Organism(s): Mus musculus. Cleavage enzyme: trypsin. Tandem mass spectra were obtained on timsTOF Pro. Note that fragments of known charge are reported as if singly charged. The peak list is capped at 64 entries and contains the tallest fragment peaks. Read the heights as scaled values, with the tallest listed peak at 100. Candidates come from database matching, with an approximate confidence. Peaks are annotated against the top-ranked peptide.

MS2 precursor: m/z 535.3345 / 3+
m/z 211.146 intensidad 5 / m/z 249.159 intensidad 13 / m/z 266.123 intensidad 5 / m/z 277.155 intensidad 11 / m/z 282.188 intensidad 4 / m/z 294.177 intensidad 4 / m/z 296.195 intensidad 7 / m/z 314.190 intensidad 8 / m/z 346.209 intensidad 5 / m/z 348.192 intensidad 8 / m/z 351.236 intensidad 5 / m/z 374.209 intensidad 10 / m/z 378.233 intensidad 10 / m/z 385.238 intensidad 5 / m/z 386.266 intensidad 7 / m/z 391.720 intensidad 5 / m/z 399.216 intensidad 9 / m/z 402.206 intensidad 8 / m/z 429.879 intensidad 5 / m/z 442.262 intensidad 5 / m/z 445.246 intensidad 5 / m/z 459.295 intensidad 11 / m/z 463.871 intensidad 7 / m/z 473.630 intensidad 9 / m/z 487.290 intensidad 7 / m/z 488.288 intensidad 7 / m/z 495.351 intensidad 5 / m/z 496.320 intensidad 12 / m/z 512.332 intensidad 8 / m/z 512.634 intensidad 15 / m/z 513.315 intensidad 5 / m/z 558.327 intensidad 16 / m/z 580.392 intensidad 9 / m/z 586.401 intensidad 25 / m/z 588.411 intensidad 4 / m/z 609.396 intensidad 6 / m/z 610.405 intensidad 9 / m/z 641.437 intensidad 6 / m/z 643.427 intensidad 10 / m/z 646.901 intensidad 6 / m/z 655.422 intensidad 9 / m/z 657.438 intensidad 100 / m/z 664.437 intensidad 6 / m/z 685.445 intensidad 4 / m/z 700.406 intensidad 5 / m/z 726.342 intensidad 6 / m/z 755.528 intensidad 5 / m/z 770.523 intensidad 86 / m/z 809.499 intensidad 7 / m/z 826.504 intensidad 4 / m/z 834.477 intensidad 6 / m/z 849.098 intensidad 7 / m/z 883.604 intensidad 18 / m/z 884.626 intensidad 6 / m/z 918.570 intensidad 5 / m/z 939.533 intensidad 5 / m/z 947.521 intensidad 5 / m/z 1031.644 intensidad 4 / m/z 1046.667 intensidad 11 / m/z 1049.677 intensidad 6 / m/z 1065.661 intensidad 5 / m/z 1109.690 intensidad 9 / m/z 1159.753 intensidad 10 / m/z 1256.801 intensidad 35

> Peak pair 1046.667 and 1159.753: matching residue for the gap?
The difference is 113.086, which corresponds to leucine or isoleucine (L/I), residue mass 113.084.

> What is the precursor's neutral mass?
It is 1602.982 Da, since (m/z − 1.00728) × 3 gives that value.

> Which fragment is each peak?
y5 586.401
y6 +A 657.438
y7 +I 770.523
y8 +L 883.604
y9 +Y 1046.667
y10 +L 1159.753
y11 +P 1256.801
y12^2+ +A 664.437
b2 +IY 277.155
b3 +A 348.192
b4 +P 445.246
b5 +L 558.327
b7 +YL 834.477
a2 249.159
internal PL 211.146
internal PLY 374.209
internal PLYL 487.290

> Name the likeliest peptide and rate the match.
* IYAPLYLIAAVLRK	99%

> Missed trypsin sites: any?
Missed cleavage count: 1; located after R13.

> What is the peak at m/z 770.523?
The annotation at m/z 770.523 is y7, which stands for the last 7 residues (IAAVLRK), charge 1+.

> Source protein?
Transmembrane protein 135 (Tmem135, Q9CYV5), residues 41 to 54.

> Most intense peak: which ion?
At m/z 657.438 the ion is y6, which denotes the last 6 residues (AAVLRK), charge 1+.